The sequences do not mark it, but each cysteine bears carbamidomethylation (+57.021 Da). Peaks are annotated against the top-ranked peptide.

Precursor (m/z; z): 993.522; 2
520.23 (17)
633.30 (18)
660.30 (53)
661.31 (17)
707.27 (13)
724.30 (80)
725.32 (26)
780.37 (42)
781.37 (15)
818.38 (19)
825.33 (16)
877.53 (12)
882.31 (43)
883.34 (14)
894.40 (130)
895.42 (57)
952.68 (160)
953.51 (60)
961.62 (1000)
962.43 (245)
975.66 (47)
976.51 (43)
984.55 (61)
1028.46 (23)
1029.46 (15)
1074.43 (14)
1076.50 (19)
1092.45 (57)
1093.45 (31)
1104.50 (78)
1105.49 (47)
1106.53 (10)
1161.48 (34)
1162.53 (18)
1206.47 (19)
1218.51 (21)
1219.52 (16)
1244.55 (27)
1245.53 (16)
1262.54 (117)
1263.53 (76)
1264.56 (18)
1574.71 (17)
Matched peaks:
724.30,y6
825.33,y7
882.31,y8
1092.45,y10
520.23,b4
633.30,b5
780.37,b6
894.40,b7
1104.50,b9
1161.48,b10
1262.54,b11
1574.71,b14
1074.43,y10-18
1244.55,b11-18
984.55,prec-18^2
725.32,y6 iso1
781.37,b6 iso1
883.34,y8 iso1
895.42,b7 iso1
1093.45,y10 iso1
1105.49,b9 iso1
1162.53,b10 iso1
1263.53,b11 iso1
Peptide matches:
#1 VR(+6.02)EEIFNPLGTPSQNM(+15.99)K(+4.03), 99%
Modified residues: a heavy SILAC label on R2, oxidation on M16 and a SILAC label on K17
Elemental formula: C79[13C]6H134[2H]4N24O28S
Theoretical neutral mass: 1985.0285 Da
Matched intensity: 36%
Bonds covered: 8 of 16
Source protein: Interferon-induced GTP-binding protein Mx2 (MX2, P20592)
Location: 592-608
Species: Homo sapiens

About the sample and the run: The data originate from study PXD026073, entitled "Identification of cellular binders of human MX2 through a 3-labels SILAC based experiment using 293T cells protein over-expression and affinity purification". The sample was prepared from Homo sapiens. The study searches for cellular proteins that bind the interferon-induced antiviral protein MX2 in human 293T cells. Tagged MX2, MX1, the MX2 R11-13A mutant, GFP or GFP fused to the MX2 amino-terminal domain, or empty vector were over-expressed in cells labelled by 3-plex SILAC, affinity purified, pooled and compared by binding protein ratios. Experimental condition: strain: 293T; material: cell lysate; extract: streptavidin affinity purification. The peptides come from proteins digested with trypsin. Instrument used: LTQ Orbitrap Velos. MS2 resolution: low (0.5 m/z tolerance).